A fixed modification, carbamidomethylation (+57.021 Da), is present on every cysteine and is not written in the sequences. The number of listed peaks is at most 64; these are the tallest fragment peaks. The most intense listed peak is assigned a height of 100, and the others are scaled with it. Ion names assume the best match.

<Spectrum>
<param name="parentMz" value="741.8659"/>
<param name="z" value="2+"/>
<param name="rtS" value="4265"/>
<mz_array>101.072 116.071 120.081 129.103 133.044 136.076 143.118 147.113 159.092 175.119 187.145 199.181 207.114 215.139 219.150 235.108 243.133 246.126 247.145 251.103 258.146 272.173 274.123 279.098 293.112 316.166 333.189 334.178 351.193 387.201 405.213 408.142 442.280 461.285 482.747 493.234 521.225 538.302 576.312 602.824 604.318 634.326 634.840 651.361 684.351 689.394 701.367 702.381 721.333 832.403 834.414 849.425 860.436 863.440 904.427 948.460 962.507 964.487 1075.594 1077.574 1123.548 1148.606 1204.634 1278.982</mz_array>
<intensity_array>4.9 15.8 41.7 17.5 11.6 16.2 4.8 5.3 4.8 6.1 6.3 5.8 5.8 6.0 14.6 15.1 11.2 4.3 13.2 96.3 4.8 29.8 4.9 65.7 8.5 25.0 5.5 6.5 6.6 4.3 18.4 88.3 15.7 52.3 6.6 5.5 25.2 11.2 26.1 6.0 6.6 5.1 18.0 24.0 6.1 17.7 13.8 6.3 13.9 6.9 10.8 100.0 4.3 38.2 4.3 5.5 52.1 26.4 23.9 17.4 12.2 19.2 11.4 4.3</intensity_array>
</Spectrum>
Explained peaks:
y1-H2O: 129.103
imm(C(cam)): 133.044
imm(Y): 136.076
y1: 147.113
int(EL-CO): 215.139
int(EL): 243.133
int(LC-CO): 246.126
a2: 251.103
int(LC): 274.123
b2: 279.098
int(YE): 293.112
b3: 408.142
y4: 461.285
b4: 521.225
y9 2+: 538.302
y5: 576.312
y10 2+: 602.824
y11 2+: 684.351
y6: 689.394
y7-NH3: 832.403
y7: 849.425
y8: 962.507
y9: 1075.594
y10: 1204.634
Likeliest peptide: DYELLCLDGTRK - 99%
Mods: only the fixed ones | Theoretical neutral mass: 1481.7184 Da | Mass error: -0.8 ppm | Explained intensity: 58% | Bond coverage: 9 of 11 | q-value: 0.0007 | Protein match: Serotransferrin (TF, P02787) | Organism: Homo sapiens | Precursor neutral mass: 1481.717 Da | Order not shown by the fragments: G9-R11

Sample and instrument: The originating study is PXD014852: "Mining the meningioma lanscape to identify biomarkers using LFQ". Species of origin: Homo sapiens. Digestion protease: trypsin. Fragmentation: HCD; instrument: Q Exactive.